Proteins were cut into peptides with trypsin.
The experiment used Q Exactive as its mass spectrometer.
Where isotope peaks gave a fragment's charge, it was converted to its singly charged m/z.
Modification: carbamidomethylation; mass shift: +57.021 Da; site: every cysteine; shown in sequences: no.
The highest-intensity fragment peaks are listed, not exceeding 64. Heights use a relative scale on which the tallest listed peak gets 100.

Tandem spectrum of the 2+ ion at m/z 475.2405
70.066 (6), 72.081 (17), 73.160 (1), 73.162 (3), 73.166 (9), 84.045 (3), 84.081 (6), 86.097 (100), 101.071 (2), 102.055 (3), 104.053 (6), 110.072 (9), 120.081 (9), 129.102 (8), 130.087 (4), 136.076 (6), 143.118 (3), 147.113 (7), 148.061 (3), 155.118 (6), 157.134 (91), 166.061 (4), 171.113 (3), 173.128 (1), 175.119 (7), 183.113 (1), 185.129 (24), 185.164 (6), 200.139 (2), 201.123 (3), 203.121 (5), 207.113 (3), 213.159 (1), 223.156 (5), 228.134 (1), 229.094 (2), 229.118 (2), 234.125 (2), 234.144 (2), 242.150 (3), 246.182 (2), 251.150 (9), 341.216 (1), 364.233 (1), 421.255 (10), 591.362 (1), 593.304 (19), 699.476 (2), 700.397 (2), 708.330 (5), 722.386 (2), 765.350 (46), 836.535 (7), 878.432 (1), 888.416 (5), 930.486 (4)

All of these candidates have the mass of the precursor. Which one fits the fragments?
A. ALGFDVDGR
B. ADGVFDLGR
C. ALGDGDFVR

C
The b and y ions that match come to 6 for A, 2 for B and 8 for C.

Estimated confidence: 99%
Annotation:
immonium L/I	86.097
a_2	157.134
y_7	765.350
b_2	185.129
y_5	593.304
immonium V	72.081
y_3	421.255
immonium F	120.081
y_1	175.119
y_6	708.330
internal LG	171.113
b_3	242.150
internal LG-CO	143.118
y_8	878.432